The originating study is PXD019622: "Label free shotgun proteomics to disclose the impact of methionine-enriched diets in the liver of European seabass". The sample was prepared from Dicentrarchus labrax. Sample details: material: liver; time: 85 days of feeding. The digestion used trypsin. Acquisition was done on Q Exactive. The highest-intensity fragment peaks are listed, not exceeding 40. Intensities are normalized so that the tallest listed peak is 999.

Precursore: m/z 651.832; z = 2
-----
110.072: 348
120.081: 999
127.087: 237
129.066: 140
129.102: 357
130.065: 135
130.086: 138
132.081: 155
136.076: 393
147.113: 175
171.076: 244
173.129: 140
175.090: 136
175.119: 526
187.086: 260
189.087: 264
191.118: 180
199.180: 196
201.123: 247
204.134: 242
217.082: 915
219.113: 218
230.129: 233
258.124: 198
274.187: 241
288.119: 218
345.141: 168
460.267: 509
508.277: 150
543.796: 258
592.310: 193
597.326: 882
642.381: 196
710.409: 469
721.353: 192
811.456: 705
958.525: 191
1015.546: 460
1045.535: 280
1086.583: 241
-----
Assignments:
- 175.119: y1 +R
- 274.187: y2 +V
- 460.267: y3 +W
- 597.326: y4 +H
- 710.409: y5 +L
- 811.456: y6 +T
- 958.525: y7 +F
- 1015.546: y8 +G
- 508.277: y8++
- 1086.583: y9 +A
- 543.796: y9++
- 217.082: b2 +TD
- 288.119: b3 +A
- 345.141: b4 +G
- 592.310: y10-H2O++
- 189.087: a2
- 129.066: internal-AG
- 110.072: immonium H
- 120.081: immonium F
Candidates:
1) TDAGFTLHWVR (near certain, 99%)
Mods: none
Elemental formula: C60H87N17O16
Theoretical neutral mass: 1301.6517 Da
Bond coverage: 9 of 10
Precursor neutral mass: 1301.649 Da
Stretches of unproven order: T1-D2